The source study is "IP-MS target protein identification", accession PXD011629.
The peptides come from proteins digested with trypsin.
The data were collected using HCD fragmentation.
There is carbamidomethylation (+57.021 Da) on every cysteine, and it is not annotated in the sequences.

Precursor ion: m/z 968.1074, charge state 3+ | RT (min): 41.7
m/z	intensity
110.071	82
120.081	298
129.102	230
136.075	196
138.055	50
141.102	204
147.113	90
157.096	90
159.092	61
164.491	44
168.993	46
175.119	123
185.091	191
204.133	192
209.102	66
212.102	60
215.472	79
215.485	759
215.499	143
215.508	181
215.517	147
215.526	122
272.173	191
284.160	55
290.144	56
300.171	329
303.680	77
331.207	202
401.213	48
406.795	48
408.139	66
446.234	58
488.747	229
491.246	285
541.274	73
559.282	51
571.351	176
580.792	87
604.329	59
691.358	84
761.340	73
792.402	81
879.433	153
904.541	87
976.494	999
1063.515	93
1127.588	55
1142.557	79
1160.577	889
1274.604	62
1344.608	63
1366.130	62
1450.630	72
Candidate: LWTSASDQQM(ox)TEFSNPSPSTSISAEGK
Estimated confidence: confident
Close rivals: none found
Mods: oxidation on M10; Formula: C122H188N32O48S; Cleavages seen: 15 of 26; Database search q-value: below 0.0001; From protein: Nucleoporin NDC1 (NDC1, Q9BTX1); Location: 484-510; Precursor neutral mass: 2901.300 Da; Order not fixed by the main ion series: L1-W2, S4-A5, S6-D7, Q8-S14, S23-E25
Matched peaks:
y1	147.113
y2	204.133
y5	491.246
y6	604.329
y7	691.358
y8	792.402
y9	879.433
y10	976.494
y10++	488.747
y11	1063.515
y12	1160.577
y12++	580.792
y13	1274.604
b2	300.171
b3	401.213
b5	559.282
b7	761.340
y1-H2O	129.102
y12-H2O	1142.557
y14-NH3	1344.608
b5-H2O	541.274
a2	272.173
int. PS-CO	157.096
int. PS	185.091
int. NP	212.102
immonium F	120.081
immonium W	159.092